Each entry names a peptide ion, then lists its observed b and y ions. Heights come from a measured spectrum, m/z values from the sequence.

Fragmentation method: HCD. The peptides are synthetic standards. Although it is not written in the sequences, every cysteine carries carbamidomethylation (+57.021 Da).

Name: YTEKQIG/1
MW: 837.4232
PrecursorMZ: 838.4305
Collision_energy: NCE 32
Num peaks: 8
265.118 140 b2
317.182 70 y3
394.161 150 b3
445.277 250 y4
522.256 270 b4
574.320 50 y5
650.314 999 b5
763.398 370 b6

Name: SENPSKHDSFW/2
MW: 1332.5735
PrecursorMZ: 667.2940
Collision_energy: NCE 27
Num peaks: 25
205.097 539 y1
217.082 779 b2
331.125 330 b3
352.166 380 y2
428.178 20 b4
439.198 40 y3
448.199 140 b8^2
453.709 20 y7^2
491.715 330 b9^2
502.235 470 y8^2
515.210 30 b5
554.225 10 y4
559.257 999 y9^2
565.249 739 b10^2
623.778 70 y10^2
643.305 30 b6
691.283 200 y5
780.363 30 b7
819.378 80 y6
895.390 210 b8
906.410 130 y7
982.422 240 b9
1003.463 979 y8
1117.506 220 y9
1129.491 270 b10

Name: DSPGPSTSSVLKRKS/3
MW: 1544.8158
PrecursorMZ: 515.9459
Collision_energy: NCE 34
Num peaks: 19
106.050 130 y1
203.066 130 b2
234.145 40 y2
316.216 30 y5^2
390.246 50 y3
409.266 20 y7^2
452.782 40 y8^2
503.306 70 y9^2
518.341 100 y4
546.822 130 y10^2
595.349 719 y11^2
623.859 999 y12^2
631.425 140 y5
672.386 579 y13^2
730.493 40 y6
817.525 60 y7
904.557 50 y8
1005.605 40 y9
1092.637 50 y10

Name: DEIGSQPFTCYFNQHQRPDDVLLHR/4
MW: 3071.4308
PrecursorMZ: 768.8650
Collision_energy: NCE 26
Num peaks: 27
175.119 45 y1
245.077 567 b2
358.161 104 b3
415.182 60 b4
502.214 30 b5
560.815 45 y9^2
624.844 30 y10^2
630.273 30 b6
637.414 45 y5
693.373 45 y11^2
733.689 75 y17^3
752.441 45 y6
757.403 30 y12^2
782.711 60 y18^3
814.424 60 y13^2
815.062 999 y19^3
857.749 30 y20^3
886.759 45 y21^3
887.958 60 y14^2
905.766 268 y22^3
943.461 104 y23^3
964.521 15 y8
969.490 89 y15^2
1049.505 104 y16^2
1100.029 149 y17^2
1173.563 45 y18^2
1222.090 239 y19^2

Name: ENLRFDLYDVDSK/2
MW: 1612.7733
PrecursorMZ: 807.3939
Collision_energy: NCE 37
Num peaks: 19
147.113 310 y1
234.145 959 y2
244.093 90 b2
349.172 300 y3
357.177 20 b3
448.240 160 y4
513.278 100 b4
563.267 80 y5
660.346 40 b5
726.330 40 y6
775.373 559 b6
839.415 30 y7
888.457 280 b7
1051.521 140 b8
1101.510 30 y9
1166.548 999 b9
1265.616 60 b10
1380.643 310 b11
1467.675 40 b12

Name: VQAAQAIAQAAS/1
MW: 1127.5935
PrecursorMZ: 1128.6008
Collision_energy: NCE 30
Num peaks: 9
228.134 120 b2
299.171 280 b3
370.208 390 b4
498.267 470 b5
569.304 999 b6
682.388 539 b7
753.425 310 b8
881.484 180 b9
952.521 210 b10

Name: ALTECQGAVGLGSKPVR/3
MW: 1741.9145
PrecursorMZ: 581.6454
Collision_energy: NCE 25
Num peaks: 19
175.119 10 y1
185.128 220 b2
286.176 80 b3
322.198 10 y6^2
371.240 30 y3
407.251 40 y8^2
415.219 20 b4
456.785 20 y9^2
492.303 20 y10^2
520.814 180 y11^2
584.844 180 y12^2
643.389 50 y6
664.859 569 y13^2
729.380 380 y14^2
779.904 999 y15^2
813.494 60 y8
836.446 10 y16^2
912.562 10 y9
1040.621 20 y11

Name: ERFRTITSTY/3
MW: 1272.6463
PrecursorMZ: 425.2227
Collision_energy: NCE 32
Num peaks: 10
182.081 999 y1
283.129 80 y2
286.151 50 b2
295.164 70 b4^2
345.688 100 b5^2
402.230 100 b6^2
452.754 220 b7^2
496.270 400 b8^2
546.793 290 b9^2
589.320 20 b4

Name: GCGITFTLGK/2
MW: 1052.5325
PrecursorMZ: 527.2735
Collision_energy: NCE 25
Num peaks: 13
147.113 20 y1
204.134 150 y2
218.059 669 b2
275.081 340 b3
317.218 70 y3
388.165 140 b4
418.266 90 y4
489.213 40 b5
498.763 160 y9^2
565.334 140 y5
666.382 679 y6
779.466 120 y7
836.488 999 y8